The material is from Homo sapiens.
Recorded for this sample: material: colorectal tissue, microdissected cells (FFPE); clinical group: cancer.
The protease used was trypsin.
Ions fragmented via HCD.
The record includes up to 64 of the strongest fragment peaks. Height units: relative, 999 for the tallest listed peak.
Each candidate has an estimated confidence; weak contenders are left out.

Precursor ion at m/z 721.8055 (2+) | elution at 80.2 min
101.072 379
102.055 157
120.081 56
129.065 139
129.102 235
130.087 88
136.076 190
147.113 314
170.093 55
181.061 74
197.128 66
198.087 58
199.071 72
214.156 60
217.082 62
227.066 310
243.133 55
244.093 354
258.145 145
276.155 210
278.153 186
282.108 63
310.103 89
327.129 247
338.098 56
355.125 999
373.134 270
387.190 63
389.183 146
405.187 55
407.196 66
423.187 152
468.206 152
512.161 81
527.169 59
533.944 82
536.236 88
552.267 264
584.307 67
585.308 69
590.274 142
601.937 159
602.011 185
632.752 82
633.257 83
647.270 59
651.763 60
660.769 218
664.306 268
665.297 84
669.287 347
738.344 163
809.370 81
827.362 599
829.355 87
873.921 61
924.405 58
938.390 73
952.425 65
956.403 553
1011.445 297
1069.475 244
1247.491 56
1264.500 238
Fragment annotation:
y1 147.11
y2 278.15
y3 407.20
y4 536.24
y5 664.31
y6 827.36
y7 956.40
y8 1069.48
b3 373.13
y1-18 129.10
y1-17 130.09
y3-18 389.18
y5-17 647.27
y7-18 938.39
y9-18^2+ 590.27
b2-18 227.07
b3-18 355.13
b4-18 468.21
a1 102.06
a2 217.08
internal-LE 243.13
internal-DQ 244.09
imm(Q) 101.07
imm(Y) 136.08
Call: EDQLEYQEEMK via the M+1 peak
Assignment confidence: fairly high, 90%
Other possibilities: none
Elemental formula: C60H92N14O25S
Explained intensity: 57%
Bonds covered: 8 of 10
Organism: Homo sapiens
Measured neutral mass: 1441.596 Da (M+1 peak)
Residues whose order the peaks leave open: E1-Q3